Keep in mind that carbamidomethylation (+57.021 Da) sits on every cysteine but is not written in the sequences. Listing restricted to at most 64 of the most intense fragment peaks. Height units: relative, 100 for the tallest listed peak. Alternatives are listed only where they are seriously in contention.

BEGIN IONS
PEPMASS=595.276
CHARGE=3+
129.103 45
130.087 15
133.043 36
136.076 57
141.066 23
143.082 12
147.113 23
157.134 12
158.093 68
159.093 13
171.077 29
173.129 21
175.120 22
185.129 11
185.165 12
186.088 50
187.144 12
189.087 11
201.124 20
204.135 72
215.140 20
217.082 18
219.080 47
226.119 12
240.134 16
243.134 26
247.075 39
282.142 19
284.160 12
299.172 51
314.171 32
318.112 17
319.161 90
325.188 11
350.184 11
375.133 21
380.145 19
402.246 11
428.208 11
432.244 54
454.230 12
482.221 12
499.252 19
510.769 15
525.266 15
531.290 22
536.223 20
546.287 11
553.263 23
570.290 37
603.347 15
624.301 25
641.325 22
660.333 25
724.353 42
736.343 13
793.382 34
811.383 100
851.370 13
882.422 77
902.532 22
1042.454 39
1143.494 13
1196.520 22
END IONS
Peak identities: 129.103 -> y1-H2O | 130.087 -> y1-NH3 | 133.043 -> immonium C(cam) | 136.076 -> immonium Y | 143.082 -> int. AA | 147.113 -> y1 | 157.134 -> int. AL-CO | 158.093 -> a2 | 185.129 -> int. AL | 186.088 -> b2 | 189.087 -> int. SE-CO | 204.135 -> y2 | 215.140 -> int. LE-CO | 217.082 -> int. SE | 243.134 -> int. LE | 299.172 -> b3 | 314.171 -> int. ALE | 319.161 -> y3 | 380.145 -> int. SEY | 432.244 -> y4 | 482.221 -> b5-NH3 | 499.252 -> b5 | 553.263 -> b6-NH3 | 570.290 -> b6 | 624.301 -> b7-NH3 | 641.325 -> b7 | 724.353 -> y6 | 811.383 -> y7 | 882.422 -> y8 | 1042.454 -> y9 | 1143.494 -> y10 | 1196.520 -> y11-H2O
What it could be:
  NALEAAATCASEYLDGK 0.99
Modified residues: only the fixed ones; Elemental formula: C74H118N20O29S; Bonds covered: 13 of 16; Species: Sordaria macrospora; Neutral mass: 1782.806 Da

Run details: Derived from Sordaria macrospora. Conditions of this sample: material: mycelium; medium: Sordaria Westergaard's medium with 50 nM biotin and 40 mg/L arginine; time: 4 days growth; treatment: biotin boost 10 µM, 30 min; extract: biotin affinity purification (Strep-Tactin). Enzyme used for proteolysis: trypsin. Spectra from Q Exactive HF. Fragment m/z values are singly charged equivalents where a charge could be assigned, and as recorded otherwise.